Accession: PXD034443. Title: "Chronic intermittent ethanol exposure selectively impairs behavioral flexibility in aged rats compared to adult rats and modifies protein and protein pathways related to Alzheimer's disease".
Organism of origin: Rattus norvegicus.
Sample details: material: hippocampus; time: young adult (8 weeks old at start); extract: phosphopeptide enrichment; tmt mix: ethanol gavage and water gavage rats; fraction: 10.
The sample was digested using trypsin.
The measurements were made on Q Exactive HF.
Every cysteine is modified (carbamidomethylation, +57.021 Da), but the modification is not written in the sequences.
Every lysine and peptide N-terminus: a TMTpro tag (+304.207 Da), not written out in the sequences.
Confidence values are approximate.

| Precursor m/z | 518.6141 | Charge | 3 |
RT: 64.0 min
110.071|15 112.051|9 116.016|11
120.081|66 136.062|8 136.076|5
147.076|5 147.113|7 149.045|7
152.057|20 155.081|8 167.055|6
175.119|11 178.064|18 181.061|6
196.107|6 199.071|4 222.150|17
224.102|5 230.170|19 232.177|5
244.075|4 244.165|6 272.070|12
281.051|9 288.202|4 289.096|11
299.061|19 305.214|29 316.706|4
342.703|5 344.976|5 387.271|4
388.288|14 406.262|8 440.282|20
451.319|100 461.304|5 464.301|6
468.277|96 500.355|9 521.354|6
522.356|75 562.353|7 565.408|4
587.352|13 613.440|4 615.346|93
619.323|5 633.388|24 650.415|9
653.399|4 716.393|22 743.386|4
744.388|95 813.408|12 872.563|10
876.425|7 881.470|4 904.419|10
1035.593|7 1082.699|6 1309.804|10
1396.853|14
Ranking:
#1 YFECQAK	99%
Mods: only the fixed ones | Chemical formula: C58[13C]14H110N12[15N]4O19S | Calculated monoisotopic mass: 1552.8205 Da | Error: -0.0 ppm | Intensity explained: 63% | Bond coverage: 6 of 6 | Order not fixed by the main ion series: none
Assignments: y1 451.319 | y2 522.356 | y3 650.415 | b1 468.277 | b2 615.346 | b3 744.388 | b4 904.419 | y3-NH3 633.388 | a1 440.282 | a2 587.352 | a3 716.393 | a4 876.425 | int(CQ) 289.096 | immonium F 120.081 | immonium Y 136.076 | whole tag 305.214